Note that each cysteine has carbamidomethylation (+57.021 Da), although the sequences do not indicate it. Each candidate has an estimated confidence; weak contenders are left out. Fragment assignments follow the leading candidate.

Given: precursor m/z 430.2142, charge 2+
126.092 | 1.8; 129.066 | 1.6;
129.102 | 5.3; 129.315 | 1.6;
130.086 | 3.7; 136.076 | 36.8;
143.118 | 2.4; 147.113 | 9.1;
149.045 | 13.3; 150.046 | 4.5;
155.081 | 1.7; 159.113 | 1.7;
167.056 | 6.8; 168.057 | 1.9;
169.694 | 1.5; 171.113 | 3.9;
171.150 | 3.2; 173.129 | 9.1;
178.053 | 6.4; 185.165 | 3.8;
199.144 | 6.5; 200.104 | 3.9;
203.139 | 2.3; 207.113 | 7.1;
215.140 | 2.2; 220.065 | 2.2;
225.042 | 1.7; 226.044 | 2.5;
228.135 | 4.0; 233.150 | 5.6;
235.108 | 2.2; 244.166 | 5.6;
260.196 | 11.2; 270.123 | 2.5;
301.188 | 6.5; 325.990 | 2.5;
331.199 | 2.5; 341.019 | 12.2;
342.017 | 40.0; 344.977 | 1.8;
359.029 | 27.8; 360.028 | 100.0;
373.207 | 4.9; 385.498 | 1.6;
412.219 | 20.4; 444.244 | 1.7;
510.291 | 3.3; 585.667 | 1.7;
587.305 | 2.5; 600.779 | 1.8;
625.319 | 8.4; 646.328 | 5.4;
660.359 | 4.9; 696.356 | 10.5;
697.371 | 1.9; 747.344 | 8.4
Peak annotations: 147.11 [y1], 260.20 [y2], 510.29 [y4], 625.32 [y5], 696.36 [y6], 235.11 [b2], 129.10 [y1-H2O], 130.09 [y1-NH3], 207.11 [a2], 136.08 [imm Y]
Leading candidate: YADSYLK, probability 85%; other, probability 15%
PTMs: none | Calculated mass: 858.4123 Da | Precursor error: +1.8 ppm | Matched intensity: 22% | Bonds covered: 5 of 6 | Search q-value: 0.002 | Taxon: Homo sapiens | Precursor neutral mass: 858.414 Da | Specificity: one end was not made by the enzyme | Order taken from the database: S4-Y5

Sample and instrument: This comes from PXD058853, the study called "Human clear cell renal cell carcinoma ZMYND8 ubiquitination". The analysed material came from Homo sapiens. Recorded for this sample: strain: HEK293T; material: cell lysate immunoprecipitate; genotype: overexpression of tagged ZMYND8, ubiquitin and SPOP. The digest was prepared with trypsin. Recorded on LTQ Orbitrap Elite. Where isotope peaks gave a fragment's charge, it was converted to its singly charged m/z.